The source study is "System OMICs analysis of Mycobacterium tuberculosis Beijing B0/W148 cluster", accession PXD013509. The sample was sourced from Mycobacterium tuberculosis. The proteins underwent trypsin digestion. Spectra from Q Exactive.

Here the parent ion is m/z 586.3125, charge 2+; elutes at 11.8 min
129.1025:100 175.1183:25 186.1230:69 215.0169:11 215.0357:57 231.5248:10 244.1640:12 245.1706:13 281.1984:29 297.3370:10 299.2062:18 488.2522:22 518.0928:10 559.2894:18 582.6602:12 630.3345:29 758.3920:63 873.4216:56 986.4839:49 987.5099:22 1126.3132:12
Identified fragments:
mz,ion
175.1183,y1
488.2522,y4
559.2894,y5
630.3345,y6
758.3920,y8
873.4216,y9
986.4839,y10
186.1230,b2
299.2062,b3
281.1984,b3-H2O
Proposed peptides: {"GKLDGAAAGQQR": "99%"}
PTMs: none; Formula: C47H82N18O17; Monoisotopic mass: 1170.6105 Da; Share of listed intensity explained: 58%; Cleavages seen: 7 of 11; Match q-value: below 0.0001